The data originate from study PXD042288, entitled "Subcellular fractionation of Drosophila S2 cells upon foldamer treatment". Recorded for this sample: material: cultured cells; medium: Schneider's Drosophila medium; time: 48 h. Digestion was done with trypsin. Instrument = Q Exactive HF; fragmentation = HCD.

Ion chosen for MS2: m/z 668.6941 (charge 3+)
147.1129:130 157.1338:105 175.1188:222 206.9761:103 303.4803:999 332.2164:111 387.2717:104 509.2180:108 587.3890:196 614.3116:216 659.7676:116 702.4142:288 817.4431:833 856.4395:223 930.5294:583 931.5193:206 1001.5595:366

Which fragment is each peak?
[(175.1188, "y1"), (387.2717, "y3"), (587.3890, "y5"), (702.4142, "y6"), (817.4431, "y7"), (930.5294, "y8"), (1001.5595, "y9"), (614.3116, "b6"), (856.4395, "b8")]

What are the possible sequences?
TNLDAVIEFAIDDSLLVR, confident

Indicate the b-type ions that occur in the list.
b6 and b8.

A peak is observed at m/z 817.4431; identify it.
The m/z 817.4431 peak is y7, meaning the last 7 residues (DDSLLVR), charge 1+.